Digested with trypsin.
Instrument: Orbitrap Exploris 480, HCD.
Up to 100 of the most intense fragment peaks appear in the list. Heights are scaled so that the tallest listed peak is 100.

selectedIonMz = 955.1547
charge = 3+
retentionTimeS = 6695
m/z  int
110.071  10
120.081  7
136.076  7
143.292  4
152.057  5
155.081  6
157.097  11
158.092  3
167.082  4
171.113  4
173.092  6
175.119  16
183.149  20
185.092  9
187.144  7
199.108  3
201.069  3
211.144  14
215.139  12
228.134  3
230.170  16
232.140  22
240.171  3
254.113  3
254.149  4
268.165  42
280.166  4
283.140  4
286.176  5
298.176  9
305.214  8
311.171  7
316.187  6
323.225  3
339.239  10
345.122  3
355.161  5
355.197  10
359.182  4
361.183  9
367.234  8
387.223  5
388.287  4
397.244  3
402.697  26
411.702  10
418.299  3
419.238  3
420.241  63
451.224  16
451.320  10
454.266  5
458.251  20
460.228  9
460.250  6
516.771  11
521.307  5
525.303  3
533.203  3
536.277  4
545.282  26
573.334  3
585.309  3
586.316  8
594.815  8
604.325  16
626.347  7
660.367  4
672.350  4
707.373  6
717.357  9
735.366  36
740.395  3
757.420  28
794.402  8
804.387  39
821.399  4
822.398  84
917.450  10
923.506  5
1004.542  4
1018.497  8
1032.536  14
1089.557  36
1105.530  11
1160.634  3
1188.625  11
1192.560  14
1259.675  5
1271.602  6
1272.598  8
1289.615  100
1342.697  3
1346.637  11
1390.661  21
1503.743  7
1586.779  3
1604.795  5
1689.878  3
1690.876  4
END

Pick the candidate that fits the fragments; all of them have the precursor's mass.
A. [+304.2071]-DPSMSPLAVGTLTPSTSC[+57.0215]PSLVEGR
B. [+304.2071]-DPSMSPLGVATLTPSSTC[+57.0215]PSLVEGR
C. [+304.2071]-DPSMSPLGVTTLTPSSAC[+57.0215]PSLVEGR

Candidate B: [+304.2071]-DPSMSPLGVATLTPSSTC[+57.0215]PSLVEGR.

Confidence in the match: 99%
Peak identities: [(155.081, "int AT-H2O"), (157.097, "int GV"), (158.092, "y1-NH3"), (167.082, "int PS-H2O"), (171.113, "int LG"), (173.092, "int AT"), (175.119, "y1"), (183.149, "int PL-CO"), (185.092, "int PS"), (187.144, "int TL-CO"), (199.108, "int TP"), (211.144, "int PL"), (215.139, "int TL"), (228.134, "int GVA"), (232.140, "y2"), (268.165, "int PLG"), (280.166, "int SPL-H2O"), (286.176, "int ATL"), (298.176, "int SPL"), (305.214, "tag ion"), (316.187, "int TLT"), (345.122, "int C[+57.0215]PS"), (355.197, "int SPLG"), (361.183, "y3"), (367.234, "int PLGV"), (387.223, "int ATLT"), (397.244, "int PSLV"), (420.241, "b1"), (460.250, "y4"), (533.203, "int PSSTC[+57.0215]"), (573.334, "y5"), (586.316, "b3-H2O"), (604.325, "b3"), (660.367, "y6"), (707.373, "a4"), (717.357, "b4-H2O"), (735.366, "b4"), (740.395, "y7-NH3"), (757.420, "y7"), (794.402, "a5"), (804.387, "b5-H2O"), (822.398, "b5"), (917.450, "y8"), (1004.542, "a7"), (1018.497, "y9"), (1032.536, "b7"), (1089.557, "b8"), (1105.530, "y10"), (1160.634, "a9"), (1188.625, "b9"), (1192.560, "y11"), (1271.602, "y12-H2O"), (1272.598, "y12-NH3"), (1289.615, "y12"), (1342.697, "b11-H2O"), (1390.661, "y13"), (1503.743, "y14"), (1586.779, "y15-H2O"), (1604.795, "y15")]